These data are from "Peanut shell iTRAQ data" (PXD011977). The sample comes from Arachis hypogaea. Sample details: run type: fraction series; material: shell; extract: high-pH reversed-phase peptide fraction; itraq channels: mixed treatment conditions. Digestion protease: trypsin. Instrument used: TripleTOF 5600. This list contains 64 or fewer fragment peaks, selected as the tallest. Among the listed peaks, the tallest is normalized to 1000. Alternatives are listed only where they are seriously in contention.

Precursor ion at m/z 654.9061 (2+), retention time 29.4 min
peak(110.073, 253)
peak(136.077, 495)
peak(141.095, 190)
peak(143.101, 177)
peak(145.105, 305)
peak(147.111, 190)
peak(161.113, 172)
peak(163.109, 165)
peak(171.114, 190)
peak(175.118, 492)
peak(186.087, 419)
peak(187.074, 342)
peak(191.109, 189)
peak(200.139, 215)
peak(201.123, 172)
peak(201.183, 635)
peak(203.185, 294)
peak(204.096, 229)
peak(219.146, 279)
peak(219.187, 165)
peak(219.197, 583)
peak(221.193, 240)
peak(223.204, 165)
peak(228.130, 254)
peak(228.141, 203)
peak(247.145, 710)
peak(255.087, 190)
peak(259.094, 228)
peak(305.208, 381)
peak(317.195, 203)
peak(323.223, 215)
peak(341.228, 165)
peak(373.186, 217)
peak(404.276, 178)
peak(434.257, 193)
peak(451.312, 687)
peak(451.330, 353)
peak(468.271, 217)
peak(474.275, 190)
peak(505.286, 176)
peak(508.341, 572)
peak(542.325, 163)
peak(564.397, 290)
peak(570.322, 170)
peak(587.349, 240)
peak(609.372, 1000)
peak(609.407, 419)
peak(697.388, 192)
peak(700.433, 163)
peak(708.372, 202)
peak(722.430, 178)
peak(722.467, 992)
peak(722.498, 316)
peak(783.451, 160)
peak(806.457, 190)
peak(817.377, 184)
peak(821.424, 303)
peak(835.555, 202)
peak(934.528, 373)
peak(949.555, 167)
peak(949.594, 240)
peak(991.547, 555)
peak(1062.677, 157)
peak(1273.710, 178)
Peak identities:
mz,ion
451.312,y1 +K(itraq8)
508.341,y2 +G
722.467,y4 +IT
835.555,y5 +I
949.594,y6 +N
1062.677,y7 +L
247.145,b2 +VF
474.275,b4 +LN
587.349,b5 +I
700.433,b6 +I
570.322,b5-NH3
219.146,a2
Call: VFLNIITGK(itraq8)
Confidence in the match: confident, 99%
Mods: an iTRAQ 8-plex tag on K9 | Formula: C55[13C]7H105N14[15N]O15 | Calculated mass: 1307.8120 Da | Mass error: -10.9 ppm | Explained intensity: 24% | Bond coverage: 7 of 8 | Protein: Lipoxygenase (Ahy_A09g045482, A0A445BMH6) | Location: 761-769 | Order taken from the database: V1-F2